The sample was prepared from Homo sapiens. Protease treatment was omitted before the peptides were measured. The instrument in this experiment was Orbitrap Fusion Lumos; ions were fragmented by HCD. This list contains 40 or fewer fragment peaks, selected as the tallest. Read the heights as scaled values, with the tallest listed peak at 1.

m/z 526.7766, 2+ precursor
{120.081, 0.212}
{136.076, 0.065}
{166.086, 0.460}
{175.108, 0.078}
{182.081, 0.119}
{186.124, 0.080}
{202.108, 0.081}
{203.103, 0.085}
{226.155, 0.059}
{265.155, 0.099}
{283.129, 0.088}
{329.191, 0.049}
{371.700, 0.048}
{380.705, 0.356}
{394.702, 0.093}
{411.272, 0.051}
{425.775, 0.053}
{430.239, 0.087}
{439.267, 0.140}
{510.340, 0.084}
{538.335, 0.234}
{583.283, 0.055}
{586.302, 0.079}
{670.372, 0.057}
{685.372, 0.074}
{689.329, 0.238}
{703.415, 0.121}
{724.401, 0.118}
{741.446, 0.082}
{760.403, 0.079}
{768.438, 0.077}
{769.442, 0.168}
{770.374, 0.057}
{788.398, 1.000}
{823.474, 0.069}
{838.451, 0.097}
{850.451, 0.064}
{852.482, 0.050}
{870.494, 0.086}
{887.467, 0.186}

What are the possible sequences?
TTM[Oxidation]PKNVVF (99%)

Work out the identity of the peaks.
ion	m/z
immonium F	120.081
y1	166.086
a2	175.108
b2	203.103
internal PK	226.155
y2	265.155
b7^2+	394.702
internal PKNV	439.267
internal PKNVV	538.335
b6	689.329
y6	703.415
b7-64	724.401
a7	760.403
b7	788.398
b8-64	823.474
y7	850.451
b8	887.467

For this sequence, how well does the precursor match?
Using the theoretical m/z of 526.7759, one obtains an error of +1.4 ppm.

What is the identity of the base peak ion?
m/z 788.398 is labelled b7, which refers to the first 7 residues (TTMPKNV), charge 1+.